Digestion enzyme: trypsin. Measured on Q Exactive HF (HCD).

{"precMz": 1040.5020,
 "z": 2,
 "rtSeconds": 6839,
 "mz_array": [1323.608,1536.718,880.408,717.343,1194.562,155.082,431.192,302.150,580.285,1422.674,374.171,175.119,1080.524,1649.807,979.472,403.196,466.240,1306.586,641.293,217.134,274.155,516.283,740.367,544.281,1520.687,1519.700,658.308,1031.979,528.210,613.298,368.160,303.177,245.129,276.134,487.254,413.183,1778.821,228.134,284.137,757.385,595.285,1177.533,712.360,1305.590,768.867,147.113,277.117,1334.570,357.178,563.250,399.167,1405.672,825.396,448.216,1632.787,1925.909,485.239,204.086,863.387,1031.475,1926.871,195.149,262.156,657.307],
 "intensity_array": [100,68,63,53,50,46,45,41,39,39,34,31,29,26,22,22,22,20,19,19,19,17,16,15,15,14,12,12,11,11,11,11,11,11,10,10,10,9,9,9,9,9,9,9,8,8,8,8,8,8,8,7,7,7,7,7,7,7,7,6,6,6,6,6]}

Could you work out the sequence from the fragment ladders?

From precursor m/z 1040.5020 and charge 2+, the neutral mass comes to 2078.989 Da.

y fragments, read from the C-terminus, starting with one water and one proton (19.018):
y1 175.119: +156.101 = R
y2 303.177: +128.058 = Q
y3 466.240: +163.063 = Y
y4 580.285: +114.045 = N
y5 717.343: +137.058 = H
y6 880.408: +163.065 = Y
y7 979.472: +99.064 = V
y8 1080.524: +101.052 = T
y9 1194.562: +114.038 = N
y10 1323.608: +129.046 = E
y11 1422.674: +99.066 = V
y12 1536.718: +114.044 = N
y13 1649.807: +113.089 = L/I
y15 1925.909: +276.102 = maybe E + F; order not shown
From the last y ion to the intact peptide (MH+): 154.09 = maybe G + P; order not shown

b series from the N-terminal end, starting value H+ (1.007):
b2 155.082: +154.075 = maybe G + P; order not shown
b3 302.150: +147.068 = F
b4 431.192: +129.042 = E
b5 544.281: +113.089 = L/I
b7 757.385: +213.104 = maybe G + R, or N + V; order not shown

What the steps support is <154.075>FELNVENTVYHNYQR; they leave the rest open. Any L could be I.

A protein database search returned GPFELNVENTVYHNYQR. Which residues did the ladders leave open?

154.075 Da is GP, whose residues add up to 154.074.
The whole peptide comes to 2078.981 Da, against 2078.989 measured.

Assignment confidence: near certain
Assigned peaks:
155.082  b2
175.119  y1
217.134  int(PF-CO)
228.134  int(LN)
245.129  int(PF)
274.155  a3
277.117  int(FE)
284.137  b3-H2O
302.150  b3
303.177  y2
357.178  int(ELN)
374.171  int(PFE)
403.196  a4
413.183  b4-H2O
431.192  b4
466.240  y3
487.254  int(PFEL)
516.283  a5
544.281  b5
563.250  y4-NH3
580.285  y4
641.293  b6-NH3
717.343  y5
740.367  b7-NH3
757.385  b7
768.867  y12^2
825.396  y13^2
863.387  y6-NH3
880.408  y6
979.472  y7
1031.979  precursor-NH3^2
1080.524  y8
1177.533  y9-NH3
1194.562  y9
1305.590  y10-H2O
1306.586  y10-NH3
1323.608  y10
1422.674  y11
1519.700  y12-NH3
1536.718  y12
1632.787  y13-NH3
1649.807  y13
1778.821  y14
1925.909  y15